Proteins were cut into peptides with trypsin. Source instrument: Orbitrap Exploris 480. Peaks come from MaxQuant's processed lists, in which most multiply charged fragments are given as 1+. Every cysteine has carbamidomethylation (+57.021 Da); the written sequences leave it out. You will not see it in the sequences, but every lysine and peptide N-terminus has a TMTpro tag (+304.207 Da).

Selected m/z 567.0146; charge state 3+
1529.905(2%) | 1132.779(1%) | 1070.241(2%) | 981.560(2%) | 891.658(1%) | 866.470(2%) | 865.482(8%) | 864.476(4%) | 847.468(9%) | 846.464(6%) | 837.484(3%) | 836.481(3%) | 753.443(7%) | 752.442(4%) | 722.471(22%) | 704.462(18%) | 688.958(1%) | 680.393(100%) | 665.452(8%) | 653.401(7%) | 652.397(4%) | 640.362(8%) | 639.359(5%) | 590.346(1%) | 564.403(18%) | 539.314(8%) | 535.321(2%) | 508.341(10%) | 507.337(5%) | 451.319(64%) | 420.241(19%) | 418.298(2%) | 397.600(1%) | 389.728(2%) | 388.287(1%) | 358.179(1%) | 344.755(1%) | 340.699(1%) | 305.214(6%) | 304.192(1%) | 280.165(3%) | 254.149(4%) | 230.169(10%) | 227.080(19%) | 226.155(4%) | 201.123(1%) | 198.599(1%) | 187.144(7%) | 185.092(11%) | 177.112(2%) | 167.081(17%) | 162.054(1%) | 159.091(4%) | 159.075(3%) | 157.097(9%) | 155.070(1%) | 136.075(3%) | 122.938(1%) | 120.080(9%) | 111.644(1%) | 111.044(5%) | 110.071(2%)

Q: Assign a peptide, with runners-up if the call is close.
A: DFLPSIGTLK, probability 0.99

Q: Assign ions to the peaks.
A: 451.319 (y1 +K), 564.403 (y2 +L), 665.452 (y3 +T), 722.471 (y4 +G), 420.241 (b1 +D), 680.393 (b3 +FL), 864.476 (b5 +PS), 704.462 (y4-H2O), 846.464 (b5-H2O), 539.314 (a2), 652.397 (a3), 836.481 (a5), 157.097 (internal PS-CO), 159.075 (internal GT), 167.081 (internal PS-H2O), 185.092 (internal PS), 201.123 (internal SI), 120.080 (imm. F), 305.214 (cleaved tag)